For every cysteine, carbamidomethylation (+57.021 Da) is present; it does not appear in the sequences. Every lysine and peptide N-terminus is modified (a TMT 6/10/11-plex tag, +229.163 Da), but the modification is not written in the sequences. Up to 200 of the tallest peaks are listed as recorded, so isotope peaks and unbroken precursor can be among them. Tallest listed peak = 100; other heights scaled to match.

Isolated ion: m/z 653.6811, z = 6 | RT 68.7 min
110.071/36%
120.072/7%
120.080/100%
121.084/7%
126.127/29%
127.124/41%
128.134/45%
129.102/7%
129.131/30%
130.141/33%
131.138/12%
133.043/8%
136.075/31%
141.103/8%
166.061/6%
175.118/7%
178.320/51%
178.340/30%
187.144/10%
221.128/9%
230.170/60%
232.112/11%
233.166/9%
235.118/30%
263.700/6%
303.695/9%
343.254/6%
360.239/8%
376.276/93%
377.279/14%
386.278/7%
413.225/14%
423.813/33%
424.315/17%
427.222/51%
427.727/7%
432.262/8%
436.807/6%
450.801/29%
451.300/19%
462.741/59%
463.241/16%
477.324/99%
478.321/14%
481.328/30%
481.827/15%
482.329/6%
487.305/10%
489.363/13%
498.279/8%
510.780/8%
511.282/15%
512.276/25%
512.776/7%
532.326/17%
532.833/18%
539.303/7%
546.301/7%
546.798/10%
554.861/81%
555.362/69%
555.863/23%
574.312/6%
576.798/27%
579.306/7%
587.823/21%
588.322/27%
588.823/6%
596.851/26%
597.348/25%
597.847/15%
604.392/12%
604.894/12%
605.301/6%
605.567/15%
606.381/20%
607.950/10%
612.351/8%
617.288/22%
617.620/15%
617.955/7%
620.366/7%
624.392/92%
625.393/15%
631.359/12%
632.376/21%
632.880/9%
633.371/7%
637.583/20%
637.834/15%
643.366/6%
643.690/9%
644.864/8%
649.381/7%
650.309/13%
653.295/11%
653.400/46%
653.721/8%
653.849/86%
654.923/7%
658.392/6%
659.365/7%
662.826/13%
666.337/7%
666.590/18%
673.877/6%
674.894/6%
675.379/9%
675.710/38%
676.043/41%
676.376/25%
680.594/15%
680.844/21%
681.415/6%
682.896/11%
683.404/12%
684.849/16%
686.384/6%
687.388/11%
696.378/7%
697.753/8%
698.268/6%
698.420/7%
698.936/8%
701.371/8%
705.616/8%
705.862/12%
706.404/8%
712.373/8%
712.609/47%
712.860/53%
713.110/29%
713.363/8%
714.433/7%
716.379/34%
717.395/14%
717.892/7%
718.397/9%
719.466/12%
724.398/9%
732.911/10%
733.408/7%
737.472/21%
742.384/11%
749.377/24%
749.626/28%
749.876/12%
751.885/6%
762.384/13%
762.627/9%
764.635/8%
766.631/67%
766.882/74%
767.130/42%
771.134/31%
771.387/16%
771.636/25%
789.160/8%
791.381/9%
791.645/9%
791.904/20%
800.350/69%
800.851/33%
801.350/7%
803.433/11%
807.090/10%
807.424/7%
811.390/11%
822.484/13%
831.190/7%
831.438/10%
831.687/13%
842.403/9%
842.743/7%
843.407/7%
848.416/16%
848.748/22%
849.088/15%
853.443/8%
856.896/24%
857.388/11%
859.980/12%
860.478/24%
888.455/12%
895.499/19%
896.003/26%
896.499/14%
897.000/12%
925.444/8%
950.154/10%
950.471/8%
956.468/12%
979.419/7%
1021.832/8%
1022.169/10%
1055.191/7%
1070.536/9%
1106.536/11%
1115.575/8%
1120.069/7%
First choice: Q[Deamidated]QTQHAVEGDCDIHVLKQDGQFSVLFTK (low, 50%) or QQ[Deamidated]TQHAVEGDCDIHVLKQDGQFSVLFTK (low, 40%)
Source protein: Alpha-2-HS-glycoprotein (AHSG, P12763)
Location: 104-131
Labelled peaks (first sequence): y1 +K 376.276, y2 +T 477.324, y3 +F 624.392, y4 +L 737.472, b3 +Q[Deamidated]QT 588.322, b4 +Q 716.379, b5 +H 853.443, b5^2 427.222, b6^2 +A 462.741, b7^2 +V 512.276, b8^2 +E 576.798, b9^2 +G 605.301, b10^2 +D 662.826, b12^2 +CD 800.350, b13^2 +I 856.896, b14^3 +H 617.288, b15^3 +V 650.309, b17^3 +LK 807.090, y3-H2O 606.381, y3-H2O^2 303.695, y4-H2O 719.466, y4-H2O^2 360.239, internal-LKQD 714.433, imm. H 110.071, imm. F 120.080, imm. C(cam) 133.043, cleaved tag 230.170, tag reporter 126.127, tag reporter 127.124, tag reporter 128.134, tag reporter 129.131, tag reporter 130.141, tag reporter 131.138, imm. F iso1 121.084, y1 iso1 377.279, b5^2 iso1 427.727, b6^2 iso1 463.241, b7^2 iso1 512.776, b14^3 iso1 617.620, b14^3 iso2 617.955, y3 iso1 625.393, b12^2 iso1 800.851, b12^2 iso2 801.350, b17^3 iso1 807.424

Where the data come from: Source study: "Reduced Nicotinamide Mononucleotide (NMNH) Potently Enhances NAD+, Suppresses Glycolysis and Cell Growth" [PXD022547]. Origin (species): Homo sapiens. Enzymatic digestion was performed using trypsin. Spectra from Orbitrap Fusion Lumos, fragmentation method HCD.